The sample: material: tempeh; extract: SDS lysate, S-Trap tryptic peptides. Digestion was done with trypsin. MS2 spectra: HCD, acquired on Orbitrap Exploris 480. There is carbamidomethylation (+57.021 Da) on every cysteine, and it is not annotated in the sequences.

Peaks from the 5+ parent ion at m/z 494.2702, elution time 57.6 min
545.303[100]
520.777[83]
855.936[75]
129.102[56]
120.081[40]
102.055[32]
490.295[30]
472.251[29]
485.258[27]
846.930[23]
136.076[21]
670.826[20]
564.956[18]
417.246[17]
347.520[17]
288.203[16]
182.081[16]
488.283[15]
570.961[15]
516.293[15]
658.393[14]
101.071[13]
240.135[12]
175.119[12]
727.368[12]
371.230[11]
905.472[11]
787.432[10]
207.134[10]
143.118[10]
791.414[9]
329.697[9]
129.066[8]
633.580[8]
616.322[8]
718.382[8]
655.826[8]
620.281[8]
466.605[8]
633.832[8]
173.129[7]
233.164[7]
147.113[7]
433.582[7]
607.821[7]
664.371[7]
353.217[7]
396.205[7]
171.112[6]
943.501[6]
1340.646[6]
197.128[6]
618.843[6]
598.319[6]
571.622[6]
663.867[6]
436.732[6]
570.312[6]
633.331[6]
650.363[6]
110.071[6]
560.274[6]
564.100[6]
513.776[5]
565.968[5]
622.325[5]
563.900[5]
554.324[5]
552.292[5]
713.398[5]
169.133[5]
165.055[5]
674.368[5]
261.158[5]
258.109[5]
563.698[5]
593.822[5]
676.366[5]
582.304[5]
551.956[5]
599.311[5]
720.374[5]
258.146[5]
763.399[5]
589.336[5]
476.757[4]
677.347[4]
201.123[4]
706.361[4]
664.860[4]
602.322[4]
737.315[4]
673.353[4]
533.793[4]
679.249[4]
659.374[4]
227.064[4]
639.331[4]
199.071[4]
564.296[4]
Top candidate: EKLPADKAVTREDAEGVIGAELR - confident, 99%
Mods: none; Elemental formula: C105H179N31O37; Calculated monoisotopic mass: 2466.3078 Da; Mass error: +2.8 ppm; Share of listed intensity explained: 40%; Cleavages seen: 12 of 22; Measured neutral mass: 2466.315 Da; Order taken from the database: E1-K2, P4-T10, R11-D13, A14-E15
Fragment assignments: 175.119 y1; 288.203 y2; 417.246 y3; 488.283 y4; 545.303 y5; 658.393 y6; 329.697 y6^2; 472.251 y13^3; 258.146 b2; 371.230 b3; 485.258 b13^3; 551.956 b15^3; 855.936 b16^2; 570.961 b16^3; 905.472 b17^2; 727.368 b21^3; 240.135 b2-H2O; 353.217 b3-H2O; 261.158 b5-H2O^2; 718.382 b13-H2O^2; 846.930 b16-H2O^2; 102.055 a1; 258.109 int AEG; 552.292 b15^3 M+1